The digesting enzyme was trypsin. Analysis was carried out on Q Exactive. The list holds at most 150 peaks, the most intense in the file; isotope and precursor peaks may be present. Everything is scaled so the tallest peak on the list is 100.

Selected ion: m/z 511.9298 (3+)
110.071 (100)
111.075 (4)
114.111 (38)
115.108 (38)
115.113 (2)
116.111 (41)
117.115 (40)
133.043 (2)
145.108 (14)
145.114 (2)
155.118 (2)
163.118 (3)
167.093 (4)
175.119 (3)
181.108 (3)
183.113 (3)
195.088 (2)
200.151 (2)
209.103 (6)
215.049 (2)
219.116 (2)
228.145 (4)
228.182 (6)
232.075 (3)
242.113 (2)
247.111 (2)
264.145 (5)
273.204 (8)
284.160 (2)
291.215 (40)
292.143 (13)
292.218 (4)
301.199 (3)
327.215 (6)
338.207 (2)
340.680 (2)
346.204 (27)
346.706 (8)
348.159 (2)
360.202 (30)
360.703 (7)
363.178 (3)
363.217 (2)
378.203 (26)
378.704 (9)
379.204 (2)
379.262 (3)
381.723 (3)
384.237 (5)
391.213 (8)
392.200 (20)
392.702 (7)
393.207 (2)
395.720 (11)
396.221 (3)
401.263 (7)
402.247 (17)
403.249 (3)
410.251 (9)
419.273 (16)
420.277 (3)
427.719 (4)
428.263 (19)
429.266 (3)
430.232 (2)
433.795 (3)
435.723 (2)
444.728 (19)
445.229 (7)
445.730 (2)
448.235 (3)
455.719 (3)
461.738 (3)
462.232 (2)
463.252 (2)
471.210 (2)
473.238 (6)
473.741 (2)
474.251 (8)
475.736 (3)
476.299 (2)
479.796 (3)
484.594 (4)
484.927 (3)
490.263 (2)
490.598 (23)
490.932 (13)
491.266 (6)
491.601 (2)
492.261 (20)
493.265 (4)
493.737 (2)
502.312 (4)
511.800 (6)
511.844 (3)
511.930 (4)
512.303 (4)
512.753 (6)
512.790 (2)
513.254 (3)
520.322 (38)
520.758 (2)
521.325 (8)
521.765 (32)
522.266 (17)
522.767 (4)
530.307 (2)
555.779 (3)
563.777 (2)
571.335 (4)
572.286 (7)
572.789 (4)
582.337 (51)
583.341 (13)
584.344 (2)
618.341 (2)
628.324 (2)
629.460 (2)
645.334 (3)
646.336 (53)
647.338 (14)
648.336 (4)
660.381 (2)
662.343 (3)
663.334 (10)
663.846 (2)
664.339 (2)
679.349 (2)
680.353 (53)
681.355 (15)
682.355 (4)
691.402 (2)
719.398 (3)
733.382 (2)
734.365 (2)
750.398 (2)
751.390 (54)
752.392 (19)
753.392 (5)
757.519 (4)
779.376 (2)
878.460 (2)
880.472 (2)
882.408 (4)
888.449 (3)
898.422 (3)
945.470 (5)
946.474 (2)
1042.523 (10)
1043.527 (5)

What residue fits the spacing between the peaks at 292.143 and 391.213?
A gap of 99.070 fits valine (V), residue mass 99.068.

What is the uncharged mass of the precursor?
From (m/z − 1.00728) × 3 we get 1532.768 Da.

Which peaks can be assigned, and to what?
110.07 (Imm-H), 111.08 (Imm-H M+1), 114.11 (reporter ion), 115.11 (reporter ion), 115.11 (reporter ion), 116.11 (reporter ion), 117.12 (reporter ion), 133.04 (Imm-C(cam)), 145.11 (cleaved tag), 167.09 (internal GH-CO), 181.11 (internal HA-CO), 195.09 (internal GH), 209.10 (internal HA), 232.08 (internal AC(cam)), 273.20 (y1-H2O), 291.22 (y1), 292.14 (b1), 292.22 (y1 M+1), 327.22 (b2-CH4SO), 340.68 (y4^2+), 363.18 (internal PGHA), 363.22 (a2), 391.21 (b2), 392.20 (b6^2+), 392.70 (b6^2+ M+1), 393.21 (b6^2+ M+2), 401.26 (y2-H2O), 402.25 (y2-NH3), 403.25 (y2-NH3 M+1), 419.27 (y2), 420.28 (y2 M+1), 427.72 (b7^2+), 428.26 (b3-CH4SO), 429.27 (b3-CH4SO M+1), 435.72 (y6-H2O^2+), 444.73 (y6^2+), 445.23 (y6^2+ M+1), 445.73 (y6^2+ M+2), 473.24 (y7^2+), 473.74 (y7^2+ M+1), 474.25 (b3-H2O), 490.60 (prec-CH4SO^3+), 490.93 (prec-CH4SO^3+ M+1), 491.27 (prec-CH4SO^3+ M+2), 491.60 (prec-CH4SO^3+ M+3), 492.26 (b3), 493.27 (b3 M+1), 502.31 (y3-H2O), 511.93 (prec^3+), 520.32 (y3), 521.33 (y3 M+1), 521.77 (y8^2+), 522.27 (y8^2+ M+1), 522.77 (y8^2+ M+2), 563.78 (y9-NH3^2+), 572.29 (y9^2+), 572.79 (y9^2+ M+1), 582.34 (b5-CH4SO), 583.34 (b5-CH4SO M+1), 584.34 (b5-CH4SO M+2), 618.34 (a5), 628.32 (b5-H2O), 646.34 (b5), 647.34 (b5 M+1), 648.34 (b5 M+2), 662.34 (y4-H2O), 680.35 (y4), 681.36 (y4 M+1), 682.36 (y4 M+2), 719.40 (b6-CH4SO), 733.38 (y5-H2O), 734.37 (y5-NH3), 751.39 (y5), 752.39 (y5 M+1), 753.39 (y5 M+2), 888.45 (y6), 945.47 (y7), 946.47 (y7 M+1), 1042.52 (y8), 1043.53 (y8 M+1)

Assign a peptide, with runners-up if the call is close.
- (itraq4)-M(ox)VTPGHAC(cam)TQK(itraq4) | 0.99

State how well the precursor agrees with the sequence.
The theoretical value, m/z 511.9300, yields a relative error of -0.5 ppm.

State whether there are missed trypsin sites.
No, none.

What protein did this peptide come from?
Fructose-bisphosphate aldolase A (Aldoa, P05064), residues 233 to 243 (other genes whose proteins hold it: 1).

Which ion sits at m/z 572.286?
m/z 572.286, ion y9^2+, the last 9 residues (TPGHACTQK), charge 2+.